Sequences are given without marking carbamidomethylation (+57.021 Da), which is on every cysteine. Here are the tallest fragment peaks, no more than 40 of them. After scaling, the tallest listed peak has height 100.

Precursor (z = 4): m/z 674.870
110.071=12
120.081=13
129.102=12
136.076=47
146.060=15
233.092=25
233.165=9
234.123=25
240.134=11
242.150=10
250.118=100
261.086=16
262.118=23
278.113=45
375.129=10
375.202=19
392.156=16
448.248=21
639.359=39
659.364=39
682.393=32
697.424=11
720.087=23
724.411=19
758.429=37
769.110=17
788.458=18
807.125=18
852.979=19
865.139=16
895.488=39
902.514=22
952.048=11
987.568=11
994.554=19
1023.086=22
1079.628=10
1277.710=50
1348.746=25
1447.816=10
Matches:
#1 NYNFIAAVVEKVAPSVVHVQLWGR - 99%
Elemental formula: C126H194N34O32 | Share of listed intensity explained: 87% | Protein's organism: Homo sapiens | Neutral mass: 2695.451 Da | Residues the ladder does not order: N1-Y2, V12-A13, P14-V16, Q20-R24
Peak assignments: [(659.364, "y5"), (758.429, "y6"), (895.488, "y7"), (448.248, "y7++"), (994.554, "y8"), (1277.710, "y11"), (639.359, "y11++"), (1447.816, "y13"), (724.411, "y13++"), (788.458, "y14++"), (852.979, "y15++"), (902.514, "y16++"), (952.048, "y17++"), (987.568, "y18++"), (1023.086, "y19++"), (682.393, "y19+++"), (1079.628, "y20++"), (720.087, "y20+++"), (769.110, "y21+++"), (807.125, "y22+++"), (278.113, "b2"), (392.156, "b3"), (261.086, "b2-NH3"), (375.129, "b3-NH3"), (250.118, "a2"), (234.123, "internal NF-CO"), (242.150, "internal QL"), (262.118, "internal NF"), (375.202, "internal NFI"), (110.071, "immonium H"), (120.081, "immonium F"), (136.076, "immonium Y")]

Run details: The sample analysed here came from Homo sapiens. The proteins underwent trypsin digestion. Fragmented using HCD.